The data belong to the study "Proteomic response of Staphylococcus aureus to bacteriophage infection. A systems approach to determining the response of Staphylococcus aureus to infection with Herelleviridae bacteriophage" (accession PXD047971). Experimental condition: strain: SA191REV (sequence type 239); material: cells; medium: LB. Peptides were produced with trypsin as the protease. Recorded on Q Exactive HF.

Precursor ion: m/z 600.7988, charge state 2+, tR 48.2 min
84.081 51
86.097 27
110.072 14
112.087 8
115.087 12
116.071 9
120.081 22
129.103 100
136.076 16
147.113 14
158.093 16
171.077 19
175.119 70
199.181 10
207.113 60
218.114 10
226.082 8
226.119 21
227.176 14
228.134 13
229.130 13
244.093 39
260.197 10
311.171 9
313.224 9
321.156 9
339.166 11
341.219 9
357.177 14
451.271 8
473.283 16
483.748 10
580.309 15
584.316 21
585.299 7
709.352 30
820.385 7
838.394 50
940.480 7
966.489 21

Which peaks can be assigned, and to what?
{"175.119": "y1", "451.271": "y3", "580.309": "y4", "709.352": "y5", "838.394": "y6", "966.489": "y7", "483.748": "y7++", "158.093": "y1-NH3", "321.156": "y2-NH3", "820.385": "y6-H2O", "207.113": "a2", "84.081": "Imm-K-NH3", "86.097": "Imm-L/I", "112.087": "Imm-R-NH3", "120.081": "Imm-F", "136.076": "Imm-Y"}

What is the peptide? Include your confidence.
SFKEEEIYR
Match confidence: 0.99
Competing matches: none in contention

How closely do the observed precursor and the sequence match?
The m/z calculates to 600.7984, so the error is +0.7 ppm.

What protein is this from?
Glucose-6-phosphate 1-dehydrogenase (zwf, A0A5S9I3W4), residues 171 to 179 (shared; other genes: 1).